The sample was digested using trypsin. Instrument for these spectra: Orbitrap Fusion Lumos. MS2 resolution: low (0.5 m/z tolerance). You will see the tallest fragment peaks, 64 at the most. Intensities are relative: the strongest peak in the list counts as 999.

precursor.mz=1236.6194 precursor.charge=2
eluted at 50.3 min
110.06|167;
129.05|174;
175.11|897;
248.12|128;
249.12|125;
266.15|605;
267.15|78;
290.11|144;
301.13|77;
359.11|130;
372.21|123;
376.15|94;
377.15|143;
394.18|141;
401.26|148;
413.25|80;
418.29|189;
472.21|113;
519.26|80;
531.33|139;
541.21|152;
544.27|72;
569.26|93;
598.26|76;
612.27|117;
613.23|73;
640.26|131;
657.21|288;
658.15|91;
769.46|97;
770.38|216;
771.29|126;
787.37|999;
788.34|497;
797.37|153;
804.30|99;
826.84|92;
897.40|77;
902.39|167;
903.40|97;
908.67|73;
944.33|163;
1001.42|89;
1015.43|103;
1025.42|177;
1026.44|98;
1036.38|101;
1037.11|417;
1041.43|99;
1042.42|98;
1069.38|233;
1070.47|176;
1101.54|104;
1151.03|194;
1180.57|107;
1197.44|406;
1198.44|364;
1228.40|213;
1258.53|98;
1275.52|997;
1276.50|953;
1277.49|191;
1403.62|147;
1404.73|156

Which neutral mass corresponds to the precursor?
Using (m/z − 1.00728) × 2, the mass is 2471.224 Da.

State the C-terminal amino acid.
Arginine, i.e. R.

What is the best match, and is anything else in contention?
GDIDANAFQHKPYLDQQIKDR, 0.99

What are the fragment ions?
[(110.06, "H immonium"), (175.11, "y1"), (290.11, "y2"), (418.29, "y3"), (472.21, "b5"), (531.33, "y4"), (569.26, "b6-NH3"), (640.26, "b7-NH3"), (657.21, "b7"), (658.15, "b7+i"), (769.46, "y6-H2O"), (770.38, "y6-NH3"), (771.29, "y6-NH3+i"), (787.37, "y6"), (788.34, "y6+i"), (804.30, "b8"), (902.39, "y7"), (903.40, "y7+i"), (908.67, "y14^2"), (1001.42, "y16^2"), (1015.43, "y8"), (1036.38, "y17^2"), (1041.43, "a10"), (1069.38, "b10"), (1070.47, "b10+i"), (1197.44, "b11"), (1198.44, "b11+i"), (1258.53, "y10-NH3"), (1275.52, "y10"), (1276.50, "y10+i"), (1403.62, "y11"), (1404.73, "y11+i")]

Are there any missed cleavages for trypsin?
1 skipped, after K19.

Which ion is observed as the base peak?
m/z 787.37 is labelled y6, which refers to the last 6 residues (QQIKDR), charge 1+.

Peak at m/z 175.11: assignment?
m/z 175.11 is assigned as y1, that is, the last residue (R), charge 1+.

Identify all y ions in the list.
y1, y2, y3, y4, y6, y7, y8, y10, y11, y14, y16 and y17.